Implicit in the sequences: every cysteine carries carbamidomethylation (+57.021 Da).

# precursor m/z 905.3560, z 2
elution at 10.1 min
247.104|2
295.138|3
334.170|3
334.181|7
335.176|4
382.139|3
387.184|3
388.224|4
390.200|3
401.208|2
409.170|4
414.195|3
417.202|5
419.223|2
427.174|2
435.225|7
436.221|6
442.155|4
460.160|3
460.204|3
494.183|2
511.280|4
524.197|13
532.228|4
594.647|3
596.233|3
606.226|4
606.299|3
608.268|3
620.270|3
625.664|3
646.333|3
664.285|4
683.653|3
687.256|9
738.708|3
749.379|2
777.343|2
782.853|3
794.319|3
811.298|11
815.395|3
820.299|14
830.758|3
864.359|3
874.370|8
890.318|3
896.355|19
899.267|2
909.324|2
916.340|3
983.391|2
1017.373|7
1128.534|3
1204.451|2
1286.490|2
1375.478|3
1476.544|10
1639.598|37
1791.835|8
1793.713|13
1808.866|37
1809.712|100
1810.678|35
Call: GIYTDGGETDNYDM[+15.9949]DK
Posterior probability: 99%
Competing matches: none found
Modified residues: oxidation on M14 | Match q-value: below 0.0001 | Protein match: Spindle pole body assembly component MPS3 (MPS3, P47069) | Neutral mass: 1808.697 Da | Order taken from the database: G1-I2, D5-G7, D10-N11, M14-K16
Assigned peaks:
247.104|2 ?
295.138|3 ?
334.170|3 ?
334.181|7 b3
335.176|4 ?
382.139|3 ?
387.184|3 ?
388.224|4 ?
390.200|3 ?
401.208|2 ?
409.170|4 y3
414.195|3 ?
417.202|5 b4-H2O
419.223|2 ?
427.174|2 ?
435.225|7 b4
436.221|6 ?
442.155|4 ?
460.160|3 int. ETDN
460.204|3 ?
494.183|2 int. TDNY
511.280|4 ?
524.197|13 y4
532.228|4 b5-H2O
594.647|3 ?
596.233|3 ?
606.226|4 ?
606.299|3 ?
608.268|3 ?
620.270|3 ?
625.664|3 ?
646.333|3 ?
664.285|4 b7
683.653|3 ?
687.256|9 y5
738.708|3 ?
749.379|2 ?
777.343|2 ?
782.853|3 ?
794.319|3 ?
811.298|11 y14-H2O++
815.395|3 ?
820.299|14 y14++
830.758|3 ?
864.359|3 ?
874.370|8 ?
890.318|3 ?
896.355|19 precursor-H2O++
899.267|2 ?
909.324|2 ?
916.340|3 y7
983.391|2 ?
1017.373|7 y8
1128.534|3 ?
1204.451|2 ?
1286.490|2 b12
1375.478|3 y12
1476.544|10 y13
1639.598|37 y14
1791.835|8 ?
1793.713|13 ?
1808.866|37 ?
1809.712|100 ?
1810.678|35 ?

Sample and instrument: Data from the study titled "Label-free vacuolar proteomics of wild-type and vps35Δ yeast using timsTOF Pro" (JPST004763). The origin of the sample is Saccharomyces cerevisiae. Isolated vacuoles digested with the iST kit; label-free DDA-PASEF on a timsTOF Pro; searched against UniProt yeast with PEAKS Studio X at 1% FDR. Sample details: strain: BY4741; material: isolated vacuoles; genotype: vps35 deletion; time: stationary phase. Digested with trypsin. Instrument = timsTOF Pro.